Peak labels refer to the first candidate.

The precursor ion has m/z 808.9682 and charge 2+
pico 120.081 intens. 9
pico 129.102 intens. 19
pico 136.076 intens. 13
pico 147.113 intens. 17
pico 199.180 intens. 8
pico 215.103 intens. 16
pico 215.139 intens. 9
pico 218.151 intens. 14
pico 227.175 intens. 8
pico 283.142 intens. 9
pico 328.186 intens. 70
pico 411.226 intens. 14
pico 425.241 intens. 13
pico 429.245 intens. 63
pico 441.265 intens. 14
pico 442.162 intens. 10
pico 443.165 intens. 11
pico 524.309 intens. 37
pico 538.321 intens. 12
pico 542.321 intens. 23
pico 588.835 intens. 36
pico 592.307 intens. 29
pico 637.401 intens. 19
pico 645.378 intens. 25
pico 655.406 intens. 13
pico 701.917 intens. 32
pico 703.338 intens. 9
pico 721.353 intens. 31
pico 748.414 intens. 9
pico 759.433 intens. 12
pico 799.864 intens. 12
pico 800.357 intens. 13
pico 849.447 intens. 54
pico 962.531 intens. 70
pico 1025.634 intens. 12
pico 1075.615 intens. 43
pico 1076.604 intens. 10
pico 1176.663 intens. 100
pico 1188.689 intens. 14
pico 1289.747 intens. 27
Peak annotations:
147.113: y1 +K
218.151: y2 +A
429.245: y4 +PN
592.307: y5 +Y
721.353: y6 +E
849.447: y7 +K
962.531: y8 +L
1075.615: y9 +I
1176.663: y10 +T
588.835: y10(2+)
1289.747: y11 +I
645.378: y11(2+)
701.917: y12(2+) +I
759.433: y13(2+) +D
215.103: b2 +VD
328.186: b3 +I
542.321: b5 +IT
655.406: b6 +I
1025.634: b9 +LKE
1188.689: b10 +Y
129.102: y1-H2O
703.338: y6-H2O
524.309: b5-H2O
199.180: int. II-CO
215.139: int. IT
227.175: int. II
283.142: int. PNA
136.076: Y immonium
Putative peptide: VDIITILKEYPNAK [firm]
Elemental formula: C75H125N17O22 | Calculated mass: 1615.9185 Da | Explained intensity: 85% | Protein match: OmpA/MotB domain protein (Celly_1243, F0RGP2) | Protein positions: 366-379 | Peptide ends: one end was not made by the enzyme | Order taken from the database: P11-N12

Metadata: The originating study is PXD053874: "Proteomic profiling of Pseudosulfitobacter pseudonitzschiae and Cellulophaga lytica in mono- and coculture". The study covers Cellulophaga lytica and Pseudosulfitobacter pseudonitzschiae. Sample details: material: cells from agar colonies; medium: RMAR agar (1.2% agar). Digest: trypsin. MS/MS on Orbitrap Exploris 480, fragmentation by HCD.